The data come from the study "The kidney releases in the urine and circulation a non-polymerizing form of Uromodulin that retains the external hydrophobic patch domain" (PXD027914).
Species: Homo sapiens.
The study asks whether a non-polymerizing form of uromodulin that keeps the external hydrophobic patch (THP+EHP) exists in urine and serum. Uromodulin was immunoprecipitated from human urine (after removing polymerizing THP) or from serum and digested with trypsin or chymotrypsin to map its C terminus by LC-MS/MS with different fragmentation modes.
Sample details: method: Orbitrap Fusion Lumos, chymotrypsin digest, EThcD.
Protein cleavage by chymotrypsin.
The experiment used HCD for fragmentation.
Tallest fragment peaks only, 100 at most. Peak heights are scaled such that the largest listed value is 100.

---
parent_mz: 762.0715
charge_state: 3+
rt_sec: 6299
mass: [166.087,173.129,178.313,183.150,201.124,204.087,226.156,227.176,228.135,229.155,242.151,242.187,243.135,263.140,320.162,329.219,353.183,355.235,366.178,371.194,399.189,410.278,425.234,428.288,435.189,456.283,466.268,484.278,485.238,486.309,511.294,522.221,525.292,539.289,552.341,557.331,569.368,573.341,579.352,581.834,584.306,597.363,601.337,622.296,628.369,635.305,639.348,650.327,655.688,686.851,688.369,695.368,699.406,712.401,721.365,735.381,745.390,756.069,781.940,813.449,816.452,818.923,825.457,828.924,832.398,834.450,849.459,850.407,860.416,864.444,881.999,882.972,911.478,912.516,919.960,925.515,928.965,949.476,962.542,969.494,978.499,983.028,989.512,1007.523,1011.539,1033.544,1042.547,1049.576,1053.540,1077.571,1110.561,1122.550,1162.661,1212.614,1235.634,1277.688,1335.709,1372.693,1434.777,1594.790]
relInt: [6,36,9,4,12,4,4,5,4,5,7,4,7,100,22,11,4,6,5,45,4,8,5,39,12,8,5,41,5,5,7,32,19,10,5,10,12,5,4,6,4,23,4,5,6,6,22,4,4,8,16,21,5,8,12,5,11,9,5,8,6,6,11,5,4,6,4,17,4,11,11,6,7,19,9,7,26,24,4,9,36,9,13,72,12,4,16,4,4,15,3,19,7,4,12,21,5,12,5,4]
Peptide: SLKVEAANVHIDPKFISN[Deamidated]GPF (99%)
PTMs: deamidation on N18
Theoretical neutral mass: 2283.1899 Da
Matched intensity: 69%
Cleavages seen: 17 of 20
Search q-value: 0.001
From protein: Cadherin-11 (CDH11, P55287)
Residues: 344-364
Annotated peaks:
ion	m/z
y1	166.087
y2	263.140
y3	320.162
y4	435.189
y5	522.221
y6	635.305
y9	1007.523
y10	1122.550
y11	1235.634
y12	1372.693
y12^2	686.851
y15^2	828.924
y16^2	864.444
y17^2	928.965
y18^2	978.499
y19^2	1042.547
y19^3	695.368
b2	201.124
b3	329.219
b4	428.288
b5	557.331
b6	628.369
b7	699.406
b8	813.449
b9	912.516
b10	1049.576
b10^2	525.292
b11	1162.661
b11^2	581.834
b12	1277.688
b12^2	639.348
b15^2	825.457
b16^2	881.999
b17^2	925.515
b18^2	983.028
b19^2	1011.539
y9-H2O	989.512
y17-H2O^2	919.960
y18-H2O^2	969.494
y19-H2O^2	1033.544
b4-H2O	410.278
b15-H2O^2	816.452
a2	173.129
precursor-H2O^3	756.069
int. PK	226.156
int. LK	242.187
int. HID	366.178
int. VEAA	371.194
int. PKFI	486.309
int. PKFIS	573.341
int. PKFISN[Deamidated]	688.369